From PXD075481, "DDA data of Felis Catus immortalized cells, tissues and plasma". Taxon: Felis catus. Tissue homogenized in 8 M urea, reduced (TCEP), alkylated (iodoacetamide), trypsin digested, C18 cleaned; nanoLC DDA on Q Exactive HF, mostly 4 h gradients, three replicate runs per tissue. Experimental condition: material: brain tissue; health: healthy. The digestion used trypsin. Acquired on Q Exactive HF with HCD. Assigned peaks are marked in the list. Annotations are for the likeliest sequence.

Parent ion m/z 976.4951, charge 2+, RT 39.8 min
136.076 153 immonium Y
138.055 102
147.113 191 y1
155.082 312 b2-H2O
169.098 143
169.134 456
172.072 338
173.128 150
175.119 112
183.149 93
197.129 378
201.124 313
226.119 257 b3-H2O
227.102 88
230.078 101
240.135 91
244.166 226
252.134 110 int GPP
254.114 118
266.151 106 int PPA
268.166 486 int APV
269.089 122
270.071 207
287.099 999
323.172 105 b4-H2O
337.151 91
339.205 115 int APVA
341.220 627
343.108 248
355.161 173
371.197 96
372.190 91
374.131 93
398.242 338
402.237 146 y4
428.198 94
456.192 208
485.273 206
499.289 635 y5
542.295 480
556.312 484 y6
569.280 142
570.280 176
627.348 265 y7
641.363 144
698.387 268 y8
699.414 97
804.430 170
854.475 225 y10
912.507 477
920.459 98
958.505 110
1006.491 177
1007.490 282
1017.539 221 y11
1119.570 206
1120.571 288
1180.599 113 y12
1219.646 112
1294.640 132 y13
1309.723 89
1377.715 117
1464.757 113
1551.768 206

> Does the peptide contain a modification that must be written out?
No reportable modification.

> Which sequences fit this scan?
* ATAPVAFNYYGVAAGPPASK: firm

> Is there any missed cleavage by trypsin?
Count: 0.